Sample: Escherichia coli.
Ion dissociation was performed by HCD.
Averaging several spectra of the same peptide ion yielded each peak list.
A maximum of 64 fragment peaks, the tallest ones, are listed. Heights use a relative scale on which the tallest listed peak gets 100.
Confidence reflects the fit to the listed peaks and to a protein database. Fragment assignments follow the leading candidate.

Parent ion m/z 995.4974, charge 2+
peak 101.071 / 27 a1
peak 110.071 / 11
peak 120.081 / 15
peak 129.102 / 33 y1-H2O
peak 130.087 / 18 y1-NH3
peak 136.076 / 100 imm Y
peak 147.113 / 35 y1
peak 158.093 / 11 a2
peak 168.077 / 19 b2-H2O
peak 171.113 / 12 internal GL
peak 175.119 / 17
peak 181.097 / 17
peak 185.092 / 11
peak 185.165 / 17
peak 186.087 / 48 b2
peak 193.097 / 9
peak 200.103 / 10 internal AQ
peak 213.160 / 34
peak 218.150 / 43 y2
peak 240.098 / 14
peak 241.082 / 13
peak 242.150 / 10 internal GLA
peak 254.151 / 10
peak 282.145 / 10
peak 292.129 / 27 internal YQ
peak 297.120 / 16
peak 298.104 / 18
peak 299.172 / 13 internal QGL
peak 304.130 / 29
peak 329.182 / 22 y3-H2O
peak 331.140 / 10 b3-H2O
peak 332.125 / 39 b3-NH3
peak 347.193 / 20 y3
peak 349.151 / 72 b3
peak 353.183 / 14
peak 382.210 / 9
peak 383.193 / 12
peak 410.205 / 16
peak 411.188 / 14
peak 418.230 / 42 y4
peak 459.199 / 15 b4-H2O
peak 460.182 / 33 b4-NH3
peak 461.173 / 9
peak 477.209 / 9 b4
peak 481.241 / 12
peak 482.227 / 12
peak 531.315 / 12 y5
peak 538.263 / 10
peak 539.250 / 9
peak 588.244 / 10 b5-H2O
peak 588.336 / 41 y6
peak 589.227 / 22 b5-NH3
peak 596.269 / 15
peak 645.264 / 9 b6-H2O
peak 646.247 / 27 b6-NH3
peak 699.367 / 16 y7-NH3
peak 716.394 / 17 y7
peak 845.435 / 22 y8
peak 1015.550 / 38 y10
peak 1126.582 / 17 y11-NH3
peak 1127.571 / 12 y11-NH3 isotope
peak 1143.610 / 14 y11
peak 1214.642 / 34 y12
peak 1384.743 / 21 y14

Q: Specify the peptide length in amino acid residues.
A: 19 amino acid residues.

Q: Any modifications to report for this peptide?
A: Negative.

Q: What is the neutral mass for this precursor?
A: In daltons, 1988.980, from (m/z − 1.00728) × 2.

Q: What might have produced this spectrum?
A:
- QGYQEGLAQGLEQGLAEAK, confident